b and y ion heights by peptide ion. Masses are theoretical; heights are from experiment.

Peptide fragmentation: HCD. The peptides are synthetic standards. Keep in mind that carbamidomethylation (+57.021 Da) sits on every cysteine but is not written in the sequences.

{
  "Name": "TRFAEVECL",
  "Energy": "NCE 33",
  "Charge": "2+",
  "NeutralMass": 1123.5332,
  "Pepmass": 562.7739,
  "peaks": [[132.10,0.13,"y1"],[258.16,0.04,"b2"],[292.13,0.42,"y2"],[303.16,0.01,"b5²⁺"],[352.69,0.02,"b6²⁺"],[405.22,0.02,"b3"],[417.21,0.02,"b7²⁺"],[421.18,0.02,"y3"],[476.26,0.05,"b4"],[520.24,0.01,"y4"],[605.30,0.59,"b5"],[704.37,0.42,"b6"],[833.42,1.00,"b7"],[993.45,0.13,"b8"]]
}

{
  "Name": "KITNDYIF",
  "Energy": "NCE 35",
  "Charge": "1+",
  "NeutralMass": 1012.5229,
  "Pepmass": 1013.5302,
  "peaks": [[166.09,0.02,"y1"],[242.19,0.33,"b2"],[279.17,0.13,"y2"],[343.23,0.40,"b3"],[457.28,0.28,"b4"],[572.30,1.00,"b5"],[735.37,0.78,"b6"],[848.45,0.53,"b7"]]
}

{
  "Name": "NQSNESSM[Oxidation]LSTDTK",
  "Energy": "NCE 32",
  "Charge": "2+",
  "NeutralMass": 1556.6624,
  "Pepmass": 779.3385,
  "peaks": [[147.11,0.11,"y1"],[243.11,1.00,"b2"],[248.16,0.45,"y2"],[330.14,0.21,"b3"],[363.19,0.19,"y3"],[444.18,0.03,"b4"],[464.24,0.32,"y4"],[551.27,0.66,"y5"],[573.23,0.10,"b5"],[614.77,0.01,"y11²⁺"],[664.35,0.33,"y6"],[722.32,0.02,"y13²⁺"],[811.39,0.15,"y7"],[894.33,0.01,"b8"],[898.42,0.33,"y8"],[985.45,0.56,"y9"],[1007.41,0.01,"b9"],[1114.49,0.23,"y10"],[1228.54,0.29,"y11"],[1315.57,0.68,"y12"]]
}

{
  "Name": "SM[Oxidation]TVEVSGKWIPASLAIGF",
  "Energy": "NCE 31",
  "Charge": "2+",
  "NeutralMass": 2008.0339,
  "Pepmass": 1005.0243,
  "peaks": [[166.09,0.07,"y1"],[223.11,0.24,"y2"],[235.07,0.30,"b2"],[336.12,0.20,"b3"],[336.19,0.23,"y3"],[435.19,0.07,"b4"],[561.27,0.07,"b10²⁺"],[564.23,0.31,"b5"],[663.30,0.29,"b6"],[745.37,0.24,"b14²⁺"],[775.43,0.73,"y8"],[837.43,0.22,"b16²⁺"],[1121.53,0.26,"b10"],[1234.61,1.00,"b11"]]
}

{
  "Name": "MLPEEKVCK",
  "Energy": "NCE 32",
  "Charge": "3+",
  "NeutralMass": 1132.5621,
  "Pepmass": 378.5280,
  "peaks": [[147.11,0.33,"y1"],[245.13,0.12,"b2"],[267.66,0.02,"y4²⁺"],[307.14,0.79,"y2"],[342.18,0.11,"b3"],[396.70,0.02,"y6²⁺"],[406.21,0.41,"y3"],[445.23,1.00,"y7²⁺"],[501.77,0.04,"y8²⁺"],[534.31,0.17,"y4"],[663.35,0.36,"y5"],[792.39,0.45,"y6"],[889.44,0.05,"y7"]]
}

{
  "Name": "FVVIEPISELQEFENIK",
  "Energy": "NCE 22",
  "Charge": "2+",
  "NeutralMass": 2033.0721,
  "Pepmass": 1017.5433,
  "peaks": [[147.11,0.06,"y1"],[247.14,0.24,"b2"],[260.20,0.04,"y2"],[346.21,0.56,"b3"],[374.24,0.09,"y3"],[459.30,0.36,"b4"],[503.28,0.09,"y4"],[588.34,1.00,"b5"],[650.35,0.09,"y5"],[685.39,0.04,"b6"],[723.88,0.24,"y12²⁺"],[779.39,0.10,"y6"],[788.40,0.10,"y13²⁺"],[798.48,0.10,"b7"],[844.94,0.15,"y14²⁺"],[885.51,0.06,"b8"],[894.47,0.21,"y15²⁺"],[907.45,0.10,"y7"],[944.01,0.01,"y16²⁺"],[1014.55,0.05,"b9"],[1020.54,0.10,"y8"],[1127.63,0.06,"b10"],[1149.58,0.07,"y9"],[1236.61,0.15,"y10"],[1255.69,0.03,"b11"],[1349.69,0.03,"y11"],[1384.74,0.02,"b12"],[1446.75,0.96,"y12"],[1531.80,0.01,"b13"],[1575.79,0.19,"y13"],[1660.85,0.01,"b14"],[1688.87,0.05,"y14"],[1774.89,0.01,"b15"],[1787.94,0.01,"y15"]]
}

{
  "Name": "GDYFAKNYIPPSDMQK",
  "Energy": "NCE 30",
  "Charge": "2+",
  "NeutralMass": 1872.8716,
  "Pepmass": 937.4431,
  "peaks": [[147.11,0.03,"y1"],[275.17,0.01,"y2"],[336.12,0.08,"b3"],[406.21,0.07,"y3"],[483.19,0.04,"b4"],[521.24,0.01,"y4"],[554.22,0.08,"b5"],[608.27,0.01,"y5"],[682.32,0.03,"b6"],[705.32,0.07,"y6"],[796.36,0.05,"b7"],[802.38,1.00,"y7"],[915.46,0.08,"y8"],[959.43,0.08,"b8"],[1072.51,0.17,"b9"],[1078.52,0.04,"y9"],[1169.56,0.01,"b10"],[1192.57,0.08,"y10"],[1320.66,0.03,"y11"],[1391.70,0.01,"y12"]]
}